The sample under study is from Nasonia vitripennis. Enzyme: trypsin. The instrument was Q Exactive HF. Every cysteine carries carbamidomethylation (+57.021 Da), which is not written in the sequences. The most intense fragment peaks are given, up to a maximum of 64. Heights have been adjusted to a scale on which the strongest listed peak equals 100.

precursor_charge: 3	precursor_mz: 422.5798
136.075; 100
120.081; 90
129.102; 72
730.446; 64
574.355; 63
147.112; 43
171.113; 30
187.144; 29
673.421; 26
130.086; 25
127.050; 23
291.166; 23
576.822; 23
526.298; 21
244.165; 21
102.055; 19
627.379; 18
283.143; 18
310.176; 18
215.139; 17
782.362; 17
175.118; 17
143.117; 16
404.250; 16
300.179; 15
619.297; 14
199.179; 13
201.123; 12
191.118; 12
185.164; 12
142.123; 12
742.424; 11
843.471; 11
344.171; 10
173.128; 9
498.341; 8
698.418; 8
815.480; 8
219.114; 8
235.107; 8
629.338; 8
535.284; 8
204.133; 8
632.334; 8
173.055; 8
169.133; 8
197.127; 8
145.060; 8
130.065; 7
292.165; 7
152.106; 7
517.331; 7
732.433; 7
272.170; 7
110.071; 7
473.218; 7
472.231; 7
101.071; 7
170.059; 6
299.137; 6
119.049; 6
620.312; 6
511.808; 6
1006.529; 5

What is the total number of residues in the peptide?
10 residues.

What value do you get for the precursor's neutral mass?
The m/z less the proton mass (1.00728), all multiplied by 3, is 1264.718 Da.

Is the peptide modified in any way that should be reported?
No, there is none to report.

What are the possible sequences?
LTIDRPFIYK
Chance of being right: 0.99

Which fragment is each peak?
  136.075 imm(Y)
  120.081 imm(F)
  129.102 y(1)-H2O
  147.112 y(1)
  187.144 a(2)
  130.086 y(1)-NH3
  576.822 y(9)++
  526.298 y(8)++
  310.176 y(2)
  215.139 b(2)
  300.179 b(5)++
  843.471 b(7)
  815.480 a(7)
  197.127 b(2)-H2O
  292.165 y(2)-H2O
Probable co-eluting peptide: LGVGLLSGK (2+, m/z 422.27): b(2) 171.113, y(2) 204.133, y(3) 291.166, y(4) 404.250, y(5) 517.331, y(6) 574.355, y(7) 673.421, y(8) 730.446